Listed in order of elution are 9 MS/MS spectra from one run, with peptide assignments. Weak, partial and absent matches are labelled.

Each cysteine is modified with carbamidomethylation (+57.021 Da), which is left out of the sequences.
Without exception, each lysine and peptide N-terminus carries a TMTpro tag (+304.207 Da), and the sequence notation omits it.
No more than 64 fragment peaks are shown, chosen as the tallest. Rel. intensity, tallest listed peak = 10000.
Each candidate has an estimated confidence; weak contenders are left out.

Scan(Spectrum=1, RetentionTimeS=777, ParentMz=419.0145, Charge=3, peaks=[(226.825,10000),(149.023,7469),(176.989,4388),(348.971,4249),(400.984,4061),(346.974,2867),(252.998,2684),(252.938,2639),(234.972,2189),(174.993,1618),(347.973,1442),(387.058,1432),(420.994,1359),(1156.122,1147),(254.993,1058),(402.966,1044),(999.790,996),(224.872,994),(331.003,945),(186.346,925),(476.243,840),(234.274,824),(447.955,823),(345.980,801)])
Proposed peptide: no peptide assigned
Precursor neutral mass: 1254.022 Da

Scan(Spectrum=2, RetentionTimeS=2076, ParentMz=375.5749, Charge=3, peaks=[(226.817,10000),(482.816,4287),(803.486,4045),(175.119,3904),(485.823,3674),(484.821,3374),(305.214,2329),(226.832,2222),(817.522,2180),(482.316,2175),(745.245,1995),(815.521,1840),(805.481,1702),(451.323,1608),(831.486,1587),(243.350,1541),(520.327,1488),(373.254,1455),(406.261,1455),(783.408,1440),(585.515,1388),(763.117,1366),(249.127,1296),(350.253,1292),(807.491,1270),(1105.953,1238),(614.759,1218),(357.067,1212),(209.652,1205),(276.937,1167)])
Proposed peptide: not identified
Precursor neutral mass: 1123.703 Da

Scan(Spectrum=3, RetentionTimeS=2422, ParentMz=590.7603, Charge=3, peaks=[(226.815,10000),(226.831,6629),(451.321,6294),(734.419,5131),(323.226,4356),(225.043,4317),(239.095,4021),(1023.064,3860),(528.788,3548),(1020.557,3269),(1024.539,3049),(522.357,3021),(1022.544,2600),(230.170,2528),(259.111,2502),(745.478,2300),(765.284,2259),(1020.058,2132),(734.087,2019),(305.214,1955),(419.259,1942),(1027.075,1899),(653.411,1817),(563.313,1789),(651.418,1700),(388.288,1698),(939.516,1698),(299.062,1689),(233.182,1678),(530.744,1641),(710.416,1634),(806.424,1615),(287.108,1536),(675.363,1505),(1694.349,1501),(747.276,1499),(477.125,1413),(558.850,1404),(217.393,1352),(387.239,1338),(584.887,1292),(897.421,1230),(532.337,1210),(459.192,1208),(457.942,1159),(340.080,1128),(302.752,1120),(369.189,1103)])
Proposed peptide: no reliable match
Precursor neutral mass: 1769.259 Da

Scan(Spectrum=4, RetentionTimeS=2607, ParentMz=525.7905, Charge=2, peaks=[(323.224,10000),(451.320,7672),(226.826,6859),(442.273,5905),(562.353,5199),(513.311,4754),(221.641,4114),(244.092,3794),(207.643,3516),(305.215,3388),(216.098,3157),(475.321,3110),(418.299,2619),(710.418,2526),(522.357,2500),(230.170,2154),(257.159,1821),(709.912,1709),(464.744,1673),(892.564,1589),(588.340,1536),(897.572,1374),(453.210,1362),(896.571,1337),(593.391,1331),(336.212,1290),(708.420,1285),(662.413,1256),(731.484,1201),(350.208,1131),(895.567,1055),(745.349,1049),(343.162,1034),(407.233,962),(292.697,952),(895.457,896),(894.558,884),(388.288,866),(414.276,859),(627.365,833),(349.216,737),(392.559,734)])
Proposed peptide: not identified
Precursor neutral mass: 1049.566 Da

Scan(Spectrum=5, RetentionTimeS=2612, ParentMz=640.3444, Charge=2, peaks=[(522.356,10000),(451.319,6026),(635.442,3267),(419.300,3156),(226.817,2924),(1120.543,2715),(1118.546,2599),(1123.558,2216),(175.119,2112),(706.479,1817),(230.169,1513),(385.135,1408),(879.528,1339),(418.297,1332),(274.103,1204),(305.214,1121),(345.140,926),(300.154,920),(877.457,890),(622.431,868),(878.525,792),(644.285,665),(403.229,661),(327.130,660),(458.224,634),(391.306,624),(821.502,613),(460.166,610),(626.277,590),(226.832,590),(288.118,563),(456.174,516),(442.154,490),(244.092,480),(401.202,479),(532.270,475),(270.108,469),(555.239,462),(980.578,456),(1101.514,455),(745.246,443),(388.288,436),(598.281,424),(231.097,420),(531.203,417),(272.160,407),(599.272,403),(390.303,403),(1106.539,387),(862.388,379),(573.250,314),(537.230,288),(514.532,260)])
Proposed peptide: LSNEEIDR (prob. 55%); none of these (prob. 45%)
Precursor neutral mass: 1278.674 Da
Fragment matches: y(1) = 175.119 | whole tag = 305.214 | a(1) = 390.303 | y(3) = 403.229 | b(1) = 418.297 | y(4) = 532.270 | y(5)-17 = 644.285 | y(7) = 862.388 | b(5) = 877.457

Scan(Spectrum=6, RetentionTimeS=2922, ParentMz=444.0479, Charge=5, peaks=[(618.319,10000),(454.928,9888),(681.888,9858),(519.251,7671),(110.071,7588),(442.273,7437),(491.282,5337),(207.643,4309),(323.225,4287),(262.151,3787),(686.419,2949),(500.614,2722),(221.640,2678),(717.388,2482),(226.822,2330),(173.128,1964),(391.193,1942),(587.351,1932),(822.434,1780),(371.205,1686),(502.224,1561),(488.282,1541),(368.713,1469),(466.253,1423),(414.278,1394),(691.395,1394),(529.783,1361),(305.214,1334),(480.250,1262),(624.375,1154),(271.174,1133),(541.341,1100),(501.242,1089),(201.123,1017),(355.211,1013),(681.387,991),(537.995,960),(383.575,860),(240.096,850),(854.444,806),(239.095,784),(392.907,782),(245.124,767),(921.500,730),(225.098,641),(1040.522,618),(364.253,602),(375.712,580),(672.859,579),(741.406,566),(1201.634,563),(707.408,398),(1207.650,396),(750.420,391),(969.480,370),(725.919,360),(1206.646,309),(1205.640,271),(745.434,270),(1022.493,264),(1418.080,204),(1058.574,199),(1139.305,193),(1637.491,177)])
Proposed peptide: unknown
Precursor neutral mass: 2215.203 Da

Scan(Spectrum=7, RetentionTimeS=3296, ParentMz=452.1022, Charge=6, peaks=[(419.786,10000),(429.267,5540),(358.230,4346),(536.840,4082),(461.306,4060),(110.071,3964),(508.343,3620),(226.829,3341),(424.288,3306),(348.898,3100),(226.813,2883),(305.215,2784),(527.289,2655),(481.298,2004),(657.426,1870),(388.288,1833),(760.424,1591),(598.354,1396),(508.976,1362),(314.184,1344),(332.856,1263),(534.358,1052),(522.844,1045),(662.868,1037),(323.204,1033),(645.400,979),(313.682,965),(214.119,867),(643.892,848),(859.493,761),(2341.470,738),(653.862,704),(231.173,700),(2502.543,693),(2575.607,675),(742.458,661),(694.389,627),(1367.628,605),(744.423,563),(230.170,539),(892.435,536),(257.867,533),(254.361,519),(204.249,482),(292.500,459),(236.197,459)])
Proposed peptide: unidentified
Precursor neutral mass: 2706.570 Da

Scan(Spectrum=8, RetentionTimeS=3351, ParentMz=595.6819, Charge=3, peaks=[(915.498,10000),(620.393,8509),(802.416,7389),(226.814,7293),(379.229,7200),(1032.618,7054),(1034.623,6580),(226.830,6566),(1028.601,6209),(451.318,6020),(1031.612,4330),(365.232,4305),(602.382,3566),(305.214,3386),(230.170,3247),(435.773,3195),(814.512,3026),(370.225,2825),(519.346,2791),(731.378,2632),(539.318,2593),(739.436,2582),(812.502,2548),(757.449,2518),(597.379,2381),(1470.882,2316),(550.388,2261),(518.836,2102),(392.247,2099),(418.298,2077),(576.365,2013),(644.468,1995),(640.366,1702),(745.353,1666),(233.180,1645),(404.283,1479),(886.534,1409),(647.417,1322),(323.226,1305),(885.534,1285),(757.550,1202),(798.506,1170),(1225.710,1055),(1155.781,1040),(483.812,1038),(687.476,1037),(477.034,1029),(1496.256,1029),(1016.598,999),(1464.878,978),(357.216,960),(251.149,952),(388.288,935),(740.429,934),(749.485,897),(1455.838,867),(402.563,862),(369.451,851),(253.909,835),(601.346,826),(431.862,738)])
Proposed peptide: ITTHLLANSQQVR (prob. 98%)
Monoisotopic mass: 1784.0229 Da
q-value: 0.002
Precursor neutral mass: 1784.024 Da
Fragment matches: whole tag = 305.214 | b(4)-18(2+) = 370.225 | b(4)(2+) = 379.229 | b(1) = 418.298 | b(5)(2+) = 435.773 | b(2) = 519.346 | b(3)-18 = 602.382 | b(3) = 620.393 | y(6) = 731.378 | b(4)-18 = 739.436 | b(4) = 757.449 | y(7) = 802.416 | y(8) = 915.498

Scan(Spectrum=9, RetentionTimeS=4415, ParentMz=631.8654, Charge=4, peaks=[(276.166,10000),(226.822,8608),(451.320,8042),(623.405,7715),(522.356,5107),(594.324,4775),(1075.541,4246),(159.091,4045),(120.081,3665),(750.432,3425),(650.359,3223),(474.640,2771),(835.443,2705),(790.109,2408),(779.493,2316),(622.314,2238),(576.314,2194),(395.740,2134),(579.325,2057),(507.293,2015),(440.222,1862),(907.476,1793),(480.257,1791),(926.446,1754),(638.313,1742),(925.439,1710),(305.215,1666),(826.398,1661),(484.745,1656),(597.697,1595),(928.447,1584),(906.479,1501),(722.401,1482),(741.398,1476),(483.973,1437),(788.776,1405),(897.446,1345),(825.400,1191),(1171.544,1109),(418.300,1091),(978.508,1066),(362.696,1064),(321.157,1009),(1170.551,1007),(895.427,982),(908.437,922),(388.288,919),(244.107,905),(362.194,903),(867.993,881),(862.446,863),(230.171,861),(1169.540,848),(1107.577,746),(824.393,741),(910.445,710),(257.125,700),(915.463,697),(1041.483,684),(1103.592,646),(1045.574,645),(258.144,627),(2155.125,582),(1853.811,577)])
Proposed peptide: unknown
Precursor neutral mass: 2523.432 Da
Part of the spectrum fits: MASFSSAANAAVAAYR (3+), giving y(4) = 480.257 | b(2) = 507.293 | y(5) = 579.325 | b(3) = 594.324 | y(6) = 650.359 | y(8) = 835.443 | y(9) = 906.479 | b(6) = 915.463

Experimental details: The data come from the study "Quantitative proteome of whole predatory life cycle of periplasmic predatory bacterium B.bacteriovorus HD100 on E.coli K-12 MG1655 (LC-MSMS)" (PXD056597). The sample under study is from Bdellovibrio bacteriovorus HD100. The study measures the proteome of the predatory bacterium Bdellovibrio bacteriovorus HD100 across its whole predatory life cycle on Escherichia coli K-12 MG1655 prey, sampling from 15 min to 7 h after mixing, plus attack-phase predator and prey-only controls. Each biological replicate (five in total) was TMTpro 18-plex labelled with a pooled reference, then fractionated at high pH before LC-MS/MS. The protease here was trypsin. Analysis was carried out on Orbitrap Fusion Lumos.